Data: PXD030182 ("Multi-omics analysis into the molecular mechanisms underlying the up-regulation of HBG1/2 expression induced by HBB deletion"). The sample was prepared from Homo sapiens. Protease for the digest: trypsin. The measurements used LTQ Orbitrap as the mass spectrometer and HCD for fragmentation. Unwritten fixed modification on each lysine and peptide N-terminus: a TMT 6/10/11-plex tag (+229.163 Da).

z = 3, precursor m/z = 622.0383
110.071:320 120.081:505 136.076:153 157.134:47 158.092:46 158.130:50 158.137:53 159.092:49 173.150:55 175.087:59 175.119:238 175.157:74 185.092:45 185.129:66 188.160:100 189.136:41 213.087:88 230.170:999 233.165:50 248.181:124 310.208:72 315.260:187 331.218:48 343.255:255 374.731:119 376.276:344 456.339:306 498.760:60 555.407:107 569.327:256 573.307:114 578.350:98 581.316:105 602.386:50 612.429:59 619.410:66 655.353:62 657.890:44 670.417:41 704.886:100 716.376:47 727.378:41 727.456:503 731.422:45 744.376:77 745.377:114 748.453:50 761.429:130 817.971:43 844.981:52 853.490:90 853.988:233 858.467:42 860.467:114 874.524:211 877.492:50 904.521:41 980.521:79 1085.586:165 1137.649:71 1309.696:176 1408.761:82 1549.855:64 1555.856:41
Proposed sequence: LLVGDFIEESKR
Conf.: firm, 99%
Mods: only the fixed ones
Molecular formula: C79[13C]8H144N18[15N]2O24
Precursor error: +3.2 ppm
Share of listed intensity explained: 59%
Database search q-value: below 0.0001
Protein match: Intermembrane lipid transfer protein VPS13D (VPS13D, Q5THJ4)
Location: 695-706
Stretches of unproven order: S10-K11
Matched peaks:
110.071 320 ?
120.081 505 imm(F)
136.076 153 ?
157.134 47 ?
158.092 46 y1-NH3
158.130 50 ?
158.137 53 ?
159.092 49 ?
173.150 55 ?
175.087 59 ?
175.119 238 y1
175.157 74 ?
185.092 45 ?
185.129 66 ?
188.160 100 ?
189.136 41 ?
213.087 88 ?
230.170 999 tag ion
233.165 50 ?
248.181 124 ?
310.208 72 y3 2+
315.260 187 a1
331.218 48 ?
343.255 255 b1
374.731 119 y4 2+
376.276 344 ?
456.339 306 b2
498.760 60 ?
555.407 107 b3
569.327 256 y7 2+
573.307 114 ?
578.350 98 ?
581.316 105 ?
602.386 50 y3-NH3
612.429 59 b4
619.410 66 y3
655.353 62 y9 2+
657.890 44 ?
670.417 41 ?
704.886 100 y10 2+
716.376 47 ?
727.378 41 ?
727.456 503 b5
731.422 45 y4-NH3
744.376 77 ?
745.377 114 ?
748.453 50 y4
761.429 130 y11 2+
817.971 43 ?
844.981 52 ?
853.490 90 ?
853.988 233 ?
858.467 42 ?
860.467 114 y5-NH3
874.524 211 b6
877.492 50 y5
904.521 41 ?
980.521 79 ?
1085.586 165 ?
1137.649 71 y7
1309.696 176 y9
1408.761 82 y10
1549.855 64 ?
1555.856 41 ?